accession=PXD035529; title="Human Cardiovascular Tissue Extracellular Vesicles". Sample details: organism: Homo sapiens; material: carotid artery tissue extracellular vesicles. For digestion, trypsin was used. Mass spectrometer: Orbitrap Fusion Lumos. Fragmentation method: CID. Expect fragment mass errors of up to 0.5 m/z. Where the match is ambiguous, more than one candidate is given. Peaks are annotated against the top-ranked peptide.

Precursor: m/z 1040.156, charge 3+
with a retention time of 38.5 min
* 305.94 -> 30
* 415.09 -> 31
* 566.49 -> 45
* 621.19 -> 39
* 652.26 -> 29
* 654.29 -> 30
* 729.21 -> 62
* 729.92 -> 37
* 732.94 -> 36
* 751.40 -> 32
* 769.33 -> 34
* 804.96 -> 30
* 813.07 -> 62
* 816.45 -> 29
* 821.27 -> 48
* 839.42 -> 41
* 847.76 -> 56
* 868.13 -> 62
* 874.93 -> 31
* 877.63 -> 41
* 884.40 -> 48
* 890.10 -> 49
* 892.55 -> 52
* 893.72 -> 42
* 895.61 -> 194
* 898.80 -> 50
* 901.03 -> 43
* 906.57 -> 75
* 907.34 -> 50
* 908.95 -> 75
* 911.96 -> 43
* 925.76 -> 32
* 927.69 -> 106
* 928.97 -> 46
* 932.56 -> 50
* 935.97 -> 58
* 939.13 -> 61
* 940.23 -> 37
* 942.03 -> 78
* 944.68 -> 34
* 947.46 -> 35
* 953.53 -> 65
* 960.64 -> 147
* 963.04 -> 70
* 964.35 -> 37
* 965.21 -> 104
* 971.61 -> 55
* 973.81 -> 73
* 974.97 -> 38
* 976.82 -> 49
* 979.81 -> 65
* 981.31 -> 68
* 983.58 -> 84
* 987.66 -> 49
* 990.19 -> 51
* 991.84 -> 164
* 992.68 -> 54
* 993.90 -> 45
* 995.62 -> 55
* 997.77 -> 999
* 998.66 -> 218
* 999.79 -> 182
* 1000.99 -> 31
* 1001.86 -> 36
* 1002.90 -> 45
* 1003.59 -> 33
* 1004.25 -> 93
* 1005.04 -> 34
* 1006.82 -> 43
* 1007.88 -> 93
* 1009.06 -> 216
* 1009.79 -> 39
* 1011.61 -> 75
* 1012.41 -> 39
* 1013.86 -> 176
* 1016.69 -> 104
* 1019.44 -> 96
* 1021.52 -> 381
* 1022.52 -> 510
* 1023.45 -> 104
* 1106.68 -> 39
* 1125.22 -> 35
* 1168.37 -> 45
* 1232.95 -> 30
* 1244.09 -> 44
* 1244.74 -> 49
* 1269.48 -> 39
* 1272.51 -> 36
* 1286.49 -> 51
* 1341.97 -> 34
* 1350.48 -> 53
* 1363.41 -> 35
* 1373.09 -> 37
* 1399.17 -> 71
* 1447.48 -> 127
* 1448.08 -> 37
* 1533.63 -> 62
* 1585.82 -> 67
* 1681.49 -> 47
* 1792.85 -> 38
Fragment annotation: no ion series assigned
Peptide call: no reliable match